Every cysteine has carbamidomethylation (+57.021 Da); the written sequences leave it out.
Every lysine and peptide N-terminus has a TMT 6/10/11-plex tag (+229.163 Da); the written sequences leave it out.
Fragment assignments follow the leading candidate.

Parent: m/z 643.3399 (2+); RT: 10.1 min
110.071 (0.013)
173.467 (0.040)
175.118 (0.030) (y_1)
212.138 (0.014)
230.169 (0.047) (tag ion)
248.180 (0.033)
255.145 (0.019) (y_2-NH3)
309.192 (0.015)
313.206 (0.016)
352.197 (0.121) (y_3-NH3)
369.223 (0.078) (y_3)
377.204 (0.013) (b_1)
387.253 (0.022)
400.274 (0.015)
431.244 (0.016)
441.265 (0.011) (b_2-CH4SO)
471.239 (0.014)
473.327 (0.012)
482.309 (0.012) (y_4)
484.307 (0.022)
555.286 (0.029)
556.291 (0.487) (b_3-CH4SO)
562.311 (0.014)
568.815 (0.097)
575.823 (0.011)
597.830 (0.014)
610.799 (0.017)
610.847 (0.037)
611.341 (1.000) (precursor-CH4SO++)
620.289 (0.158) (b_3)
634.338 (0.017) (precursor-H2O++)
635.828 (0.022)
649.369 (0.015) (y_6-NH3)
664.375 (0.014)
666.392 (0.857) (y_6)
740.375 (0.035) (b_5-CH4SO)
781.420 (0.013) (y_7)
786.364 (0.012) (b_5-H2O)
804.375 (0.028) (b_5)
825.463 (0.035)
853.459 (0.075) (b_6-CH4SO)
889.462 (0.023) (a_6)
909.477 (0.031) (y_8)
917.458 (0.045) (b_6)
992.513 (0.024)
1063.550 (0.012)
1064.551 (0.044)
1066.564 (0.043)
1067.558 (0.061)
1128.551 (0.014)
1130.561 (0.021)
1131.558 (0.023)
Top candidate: M(ox)QDPSIPPR, high, 99%
Modifications: oxidation on M1; Formula: C52[13C]4H93N14[15N]O17S; Mass error: -3.6 ppm; Explained intensity: 80%; Cleavages seen: 6 of 8; Protein: 2-oxoisovalerate dehydrogenase subunit alpha (CTHT_0043530, G0S8V2); Organism: Chaetomium thermophilum; Observed mass: 1284.665 Da; Order not fixed by the main ion series: P4-S5

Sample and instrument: The origin of the sample is Thermochaetoides thermophila. Experimental condition: strain: CGMCC 3.17990; material: mycelium; medium: CCM medium; time: 3 days growth; temperature: 30, 50 and 55 °C mixed in one TMT set; fraction: 12. Digestion protease: trypsin. Instrument: Q Exactive Plus, HCD.